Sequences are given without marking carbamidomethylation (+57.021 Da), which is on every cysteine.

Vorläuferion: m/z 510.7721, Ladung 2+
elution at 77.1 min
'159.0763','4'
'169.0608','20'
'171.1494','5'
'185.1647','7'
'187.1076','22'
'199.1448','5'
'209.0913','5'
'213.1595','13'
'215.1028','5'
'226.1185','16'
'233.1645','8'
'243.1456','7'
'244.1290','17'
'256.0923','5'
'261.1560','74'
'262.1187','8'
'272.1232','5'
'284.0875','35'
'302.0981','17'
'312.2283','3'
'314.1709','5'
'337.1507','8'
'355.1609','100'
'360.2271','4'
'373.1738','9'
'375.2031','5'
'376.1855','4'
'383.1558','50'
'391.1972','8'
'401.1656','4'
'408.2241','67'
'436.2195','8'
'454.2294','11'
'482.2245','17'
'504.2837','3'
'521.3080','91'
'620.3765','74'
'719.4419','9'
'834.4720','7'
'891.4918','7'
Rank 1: EGDVVLFNK
ID confidence: firm
Competing matches: nothing close
Share of listed intensity explained: 79% | Bond coverage: 7 of 8 | Species: Aquifex aeolicus | Measured neutral mass: 1019.530 Da | Stretches of unproven order: N8-K9
Labelled peaks: y4 at 521.3080, y5 at 620.3765, y2 at 261.1560, y3 at 408.2241, b4-H2O at 383.1558, b3-H2O at 284.0875, internal DV-CO at 187.1076, b2-H2O at 169.0608, y2-NH3 at 244.1290, b3 at 302.0981, b5-H2O at 482.2245, internal VL at 213.1595, a4 at 373.1738, y6 at 719.4419, y3-NH3 at 391.1972, internal FN at 262.1187, y2-H2O at 243.1456, y8 at 891.4918, internal VL-CO at 185.1647, y7 at 834.4720, internal VV-CO at 171.1494, internal LFN at 375.2031, internal GDV at 272.1232, internal DV at 215.1028, internal DVV at 314.1709, internal VV at 199.1448, b4 at 401.1656, y6++ at 360.2271, a2 at 159.0763, internal VVL at 312.2283, y4-NH3 at 504.2837

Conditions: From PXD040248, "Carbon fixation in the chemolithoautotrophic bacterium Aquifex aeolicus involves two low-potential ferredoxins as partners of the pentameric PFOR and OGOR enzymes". The analysed material came from Aquifex aeolicus. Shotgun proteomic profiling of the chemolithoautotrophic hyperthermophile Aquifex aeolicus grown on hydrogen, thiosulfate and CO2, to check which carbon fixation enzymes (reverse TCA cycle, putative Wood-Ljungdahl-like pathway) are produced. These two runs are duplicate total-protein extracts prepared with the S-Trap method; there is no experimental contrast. The sample: strain: VF5; material: cells; medium: SME mineral medium with thiosulfate under H2/CO2; time: late exponential phase; extract: total protein extract (5% SDS), S-Trap digestion. Enzyme: trypsin. Note that the data were acquired on Q Exactive with HCD fragmentation.